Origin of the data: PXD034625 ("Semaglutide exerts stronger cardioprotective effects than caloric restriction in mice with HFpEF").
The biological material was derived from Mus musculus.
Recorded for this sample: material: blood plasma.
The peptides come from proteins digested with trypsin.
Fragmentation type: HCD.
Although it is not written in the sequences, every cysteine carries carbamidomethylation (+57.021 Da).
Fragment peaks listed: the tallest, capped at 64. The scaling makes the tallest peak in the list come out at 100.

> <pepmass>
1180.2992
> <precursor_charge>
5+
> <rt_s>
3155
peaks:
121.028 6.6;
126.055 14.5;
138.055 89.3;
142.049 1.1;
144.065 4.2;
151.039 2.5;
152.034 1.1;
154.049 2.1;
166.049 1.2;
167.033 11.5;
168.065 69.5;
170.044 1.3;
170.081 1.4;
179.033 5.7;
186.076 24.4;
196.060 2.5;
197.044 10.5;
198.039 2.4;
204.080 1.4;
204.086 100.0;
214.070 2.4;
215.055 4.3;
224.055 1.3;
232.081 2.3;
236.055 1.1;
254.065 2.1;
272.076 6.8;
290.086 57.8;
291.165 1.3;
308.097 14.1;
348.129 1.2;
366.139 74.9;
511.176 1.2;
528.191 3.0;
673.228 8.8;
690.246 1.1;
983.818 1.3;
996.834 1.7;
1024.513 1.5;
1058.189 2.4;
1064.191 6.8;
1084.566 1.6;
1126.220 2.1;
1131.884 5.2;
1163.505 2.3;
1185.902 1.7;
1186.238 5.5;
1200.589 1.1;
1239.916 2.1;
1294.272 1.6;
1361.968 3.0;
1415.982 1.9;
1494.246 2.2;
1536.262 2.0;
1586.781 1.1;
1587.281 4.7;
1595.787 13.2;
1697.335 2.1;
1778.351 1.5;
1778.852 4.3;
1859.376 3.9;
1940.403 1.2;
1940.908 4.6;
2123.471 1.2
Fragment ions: no ion series assigned
Matches: unassigned